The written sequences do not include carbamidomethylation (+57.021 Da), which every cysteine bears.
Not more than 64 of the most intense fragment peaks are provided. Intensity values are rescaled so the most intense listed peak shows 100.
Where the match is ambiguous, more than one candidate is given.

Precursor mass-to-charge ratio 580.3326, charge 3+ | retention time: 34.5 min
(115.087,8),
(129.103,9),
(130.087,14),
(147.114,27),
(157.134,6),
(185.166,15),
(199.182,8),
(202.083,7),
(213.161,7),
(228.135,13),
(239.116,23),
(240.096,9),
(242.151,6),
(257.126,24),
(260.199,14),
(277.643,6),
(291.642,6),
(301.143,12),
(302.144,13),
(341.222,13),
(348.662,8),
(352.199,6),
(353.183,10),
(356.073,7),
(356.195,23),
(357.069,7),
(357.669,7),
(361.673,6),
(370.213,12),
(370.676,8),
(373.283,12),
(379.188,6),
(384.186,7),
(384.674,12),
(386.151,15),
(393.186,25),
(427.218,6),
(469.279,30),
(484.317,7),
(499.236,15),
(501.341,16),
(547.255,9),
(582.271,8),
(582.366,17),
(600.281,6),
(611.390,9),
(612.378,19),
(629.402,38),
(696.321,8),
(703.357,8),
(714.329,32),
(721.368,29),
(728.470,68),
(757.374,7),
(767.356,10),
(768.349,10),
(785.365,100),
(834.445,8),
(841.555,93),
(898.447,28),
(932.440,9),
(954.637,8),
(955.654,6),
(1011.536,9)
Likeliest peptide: THM(ox)LTNAILVQQIIK
Est. probability: 99%
Modified residues: oxidation on M3
Molecular formula: C77H135N21O22S
Cleavages seen: 13 of 14
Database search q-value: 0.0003
Source protein: Testis-expressed protein 10 (TEX10, Q9NXF1)
Protein positions: 875-889
Observed mass: 1737.976 Da
Order not shown by the fragments: T1-H2
Peak identities:
m/z 147.114: y(1)
m/z 260.199: y(2)
m/z 373.283: y(3)
m/z 501.341: y(4)
m/z 629.402: y(5)
m/z 728.470: y(6)
m/z 841.555: y(7)
m/z 954.637: y(8)
m/z 239.116: b(2)
m/z 386.151: b(3)
m/z 499.236: b(4)
m/z 600.281: b(5)
m/z 714.329: b(6)
m/z 357.669: b(6)^2+
m/z 785.365: b(7)
m/z 393.186: b(7)^2+
m/z 898.447: b(8)
m/z 1011.536: b(9)
m/z 129.103: y(1)-H2O
m/z 130.087: y(1)-NH3
m/z 484.317: y(4)-NH3
m/z 612.378: y(5)-NH3
m/z 582.271: b(5)-H2O
m/z 291.642: b(5)-H2O^2+
m/z 696.321: b(6)-H2O
m/z 348.662: b(6)-H2O^2+
m/z 721.368: b(7)-CH4SO
m/z 767.356: b(7)-H2O
m/z 384.674: b(7)-NH3^2+
m/z 834.445: b(8)-CH4SO
m/z 757.374: a(7)
m/z 185.166: internal LV-CO
m/z 213.161: internal LV
m/z 228.135: internal VQ
m/z 242.151: internal QI
m/z 257.126: internal QQ
m/z 341.222: internal LVQ
m/z 356.195: internal VQQ
m/z 370.213: internal QQI
m/z 469.279: internal LVQQ

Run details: The sample under study is from Homo sapiens. Protein digestion was performed with trypsin. The peptide ions were fragmented by HCD; the mass spectrometer was Orbitrap Fusion Lumos.